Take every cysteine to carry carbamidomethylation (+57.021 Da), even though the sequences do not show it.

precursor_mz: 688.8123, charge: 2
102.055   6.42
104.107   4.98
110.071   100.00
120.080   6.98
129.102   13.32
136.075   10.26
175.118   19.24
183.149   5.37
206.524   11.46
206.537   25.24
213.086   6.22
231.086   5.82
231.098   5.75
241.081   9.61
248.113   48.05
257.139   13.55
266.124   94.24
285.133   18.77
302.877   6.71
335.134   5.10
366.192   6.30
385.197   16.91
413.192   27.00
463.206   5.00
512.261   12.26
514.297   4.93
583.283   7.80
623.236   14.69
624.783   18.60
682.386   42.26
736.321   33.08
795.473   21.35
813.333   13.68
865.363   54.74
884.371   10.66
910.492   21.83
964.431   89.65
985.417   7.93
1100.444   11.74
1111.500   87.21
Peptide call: GAHFVQ(+0.98)LCCQR
Confidence: almost certain
Modified residues: deamidation on Q6; Formula: C57H89N19O17S2; Calculated monoisotopic mass: 1375.6125 Da; Error: -1.8 ppm; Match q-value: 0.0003; Protein's organism: Mus musculus; Precursor neutral mass: 1375.610 Da
Explained peaks:
110.071  imm. H
120.080  imm. F
175.118  y1
248.113  b3-H2O
257.139  int HF-CO
266.124  b3
285.133  int HF
385.197  a4
413.192  b4
463.206  y3
512.261  b5
623.236  y4
624.783  y9(2+)
736.321  y5
865.363  y6
964.431  y7
1111.500  y8

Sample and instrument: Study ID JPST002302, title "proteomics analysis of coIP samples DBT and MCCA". The specimen is from Mus musculus. Experimental condition: genotype: wild type; treatment: anti-MCCA antibody pull-down. Peptides were produced with trypsin as the protease. Which instrument and fragmentation? Q Exactive and HCD.